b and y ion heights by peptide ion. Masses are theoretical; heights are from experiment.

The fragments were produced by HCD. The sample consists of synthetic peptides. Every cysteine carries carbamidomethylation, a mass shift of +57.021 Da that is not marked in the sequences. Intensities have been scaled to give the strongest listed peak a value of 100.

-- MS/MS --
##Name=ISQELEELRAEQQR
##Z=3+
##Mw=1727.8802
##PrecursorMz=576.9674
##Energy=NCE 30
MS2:
    175.12  2 <y1>
    201.12  10 <b2>
    329.18  1 <b3>
    394.21  2 <y6++>
    431.24  2 <y3>
    450.75  9 <y7++>
    458.22  3 <b4>
    515.28  10 <y8++>
    579.80  18 <y9++>
    631.32  2 <y5>
    636.34  29 <y10++>
    700.86  40 <y11++>
    764.89  45 <y12++>
    808.41  100 <y13++>

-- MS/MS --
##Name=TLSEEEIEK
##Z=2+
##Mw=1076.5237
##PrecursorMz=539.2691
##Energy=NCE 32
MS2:
    147.11  8 <y1>
    215.14  33 <b2>
    276.16  11 <y2>
    302.17  2 <b3>
    389.24  8 <y3>
    488.75  1 <y8++>
    518.28  6 <y4>
    560.26  3 <b5>
    647.32  11 <y5>
    776.37  8 <y6>
    863.40  100 <y7>
    976.48  3 <y8>

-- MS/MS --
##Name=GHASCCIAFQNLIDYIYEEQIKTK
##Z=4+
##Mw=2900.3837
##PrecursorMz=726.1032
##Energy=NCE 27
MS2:
    147.11  5 <y1>
    195.09  9 <b2>
    248.16  15 <y2>
    257.10  7 <b5++>
    266.12  8 <b3>
    337.11  34 <b6++>
    353.16  6 <b4>
    376.26  18 <y3>
    393.65  43 <b7++>
    429.17  36 <b8++>
    489.34  7 <y4>
    502.71  9 <b9++>
    513.19  15 <b5>
    519.78  5 <y8++>
    566.74  4 <b10++>
    576.32  3 <y9++>
    617.40  8 <y5>
    623.76  6 <b11++>
    633.34  4 <y15+++>
    657.85  11 <y10++>
    673.22  100 <b6>
    680.30  9 <b12++>
    682.36  13 <y16+++>
    706.04  1 <y17+++>
    715.36  23 <y11++>
    746.44  10 <y6>
    771.91  52 <y12++>
    786.30  52 <b7>
    828.45  29 <y13++>
    857.34  81 <b8>
    875.48  16 <y7>
    885.47  71 <y14++>
    949.50  49 <y15++>
    1004.41  14 <b9>
    1023.03  81 <y16++>
    1038.55  37 <y8>
    1058.55  74 <y17++>
    1115.09  5 <y18++>
    1132.47  2 <b10>
    1151.63  15 <y9>
    1246.51  2 <b11>
    1314.69  14 <y10>
    1429.72  25 <y11>
    1542.81  14 <y12>
    1769.93  1 <y14>

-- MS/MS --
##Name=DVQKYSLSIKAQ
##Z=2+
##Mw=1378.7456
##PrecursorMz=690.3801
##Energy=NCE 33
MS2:
    147.08  100 <y1>
    215.10  56 <b2>
    218.11  61 <y2>
    343.16  40 <b3>
    346.21  93 <y3>
    459.29  16 <y4>
    461.24  2 <b8++>
    471.26  10 <b4>
    519.30  18 <y9++>
    546.32  30 <y5>
    583.33  11 <y10++>
    617.35  23 <b11++>
    632.87  9 <y11++>
    634.32  29 <b5>
    659.41  14 <y6>
    721.35  14 <b6>
    746.44  37 <y7>
    834.44  11 <b7>
    909.50  38 <y8>
    921.47  8 <b8>
    1034.55  10 <b9>
    1037.60  22 <y9>
    1162.65  3 <b10>
    1165.66  4 <y10>

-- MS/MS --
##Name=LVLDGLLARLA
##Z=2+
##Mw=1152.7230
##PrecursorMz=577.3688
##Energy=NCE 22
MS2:
    203.14  13 <y2>
    213.16  100 <b2>
    326.24  17 <b3>
    359.24  15 <y3>
    430.28  31 <y4>
    441.27  13 <b4>
    471.29  33 <y9++>
    476.30  32 <b9++>
    498.29  7 <b5>
    520.83  3 <y10++>
    532.84  18 <b10++>
    543.36  28 <y5>
    611.38  10 <b6>
    656.45  4 <y6>
    713.47  14 <y7>
    724.46  5 <b7>
    795.50  3 <b8>
    828.49  20 <y8>
    941.58  42 <y9>
    951.60  6 <b9>
    1040.65  2 <y10>